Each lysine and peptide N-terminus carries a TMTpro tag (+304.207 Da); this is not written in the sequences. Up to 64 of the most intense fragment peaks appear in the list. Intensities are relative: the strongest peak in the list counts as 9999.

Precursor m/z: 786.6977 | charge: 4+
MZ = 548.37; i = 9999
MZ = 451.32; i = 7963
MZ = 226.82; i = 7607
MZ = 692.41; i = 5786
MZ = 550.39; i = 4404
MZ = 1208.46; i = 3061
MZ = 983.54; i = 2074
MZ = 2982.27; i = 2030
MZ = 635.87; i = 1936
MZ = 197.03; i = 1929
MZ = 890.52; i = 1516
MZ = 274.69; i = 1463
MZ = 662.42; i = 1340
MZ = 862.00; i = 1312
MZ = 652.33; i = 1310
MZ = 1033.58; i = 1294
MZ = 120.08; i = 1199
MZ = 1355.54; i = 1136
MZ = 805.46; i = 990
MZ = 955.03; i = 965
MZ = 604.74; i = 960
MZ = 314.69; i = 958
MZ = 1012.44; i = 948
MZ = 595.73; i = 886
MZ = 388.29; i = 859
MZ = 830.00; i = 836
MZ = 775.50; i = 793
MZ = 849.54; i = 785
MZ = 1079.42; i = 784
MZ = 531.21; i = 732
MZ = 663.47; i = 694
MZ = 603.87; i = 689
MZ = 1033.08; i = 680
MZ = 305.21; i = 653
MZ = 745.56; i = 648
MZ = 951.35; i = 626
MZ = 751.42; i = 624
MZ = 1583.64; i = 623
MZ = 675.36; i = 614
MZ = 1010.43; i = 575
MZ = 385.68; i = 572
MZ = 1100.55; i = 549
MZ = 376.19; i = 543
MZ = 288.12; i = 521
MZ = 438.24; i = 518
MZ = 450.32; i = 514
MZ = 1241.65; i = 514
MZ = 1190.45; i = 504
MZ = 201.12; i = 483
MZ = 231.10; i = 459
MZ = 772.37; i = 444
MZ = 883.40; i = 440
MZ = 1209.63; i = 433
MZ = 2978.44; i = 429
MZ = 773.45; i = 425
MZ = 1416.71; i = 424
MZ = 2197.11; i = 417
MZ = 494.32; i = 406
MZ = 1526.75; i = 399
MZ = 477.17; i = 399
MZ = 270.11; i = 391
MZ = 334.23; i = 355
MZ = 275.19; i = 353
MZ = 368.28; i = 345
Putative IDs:
1) M[Oxidation]ATDVKLPELGEGVTEGELVK	almost certain, 99%
Modified residues: oxidation on M1
Precursor mass error: -0.0 ppm
Explained intensity: 38%
Bonds covered: 12 of 20
Source protein: Dihydrolipoamide acetyltransferase component of pyruvate dehydrogenase complex (pdhC, Q6MPR6)
Observed mass: 3142.762 Da
Fragment assignments: 451.32 is y1, 550.39 is y2, 663.47 is y3, 849.54 is y5, 635.87 is b6²⁺, 692.41 is b7²⁺, 805.46 is b9²⁺, 862.00 is b10²⁺, 890.52 is b11²⁺, 955.03 is b12²⁺, 983.54 is b13²⁺, 1033.08 is b14²⁺, 675.36 is b4-CH4SO, 270.11 is int ATD-H2O, 288.12 is int ATD, 305.21 is tag ion, 1033.58 is b14²⁺ isotope

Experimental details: The biological material was derived from Bdellovibrio bacteriovorus HD100. Conditions of this sample: strain: HD100 and K-12 MG1655; material: cell pellet; genotype: wild type; medium: Ca/HEPES buffer. Peptides were produced with trypsin as the protease. The data come from Orbitrap Fusion Lumos.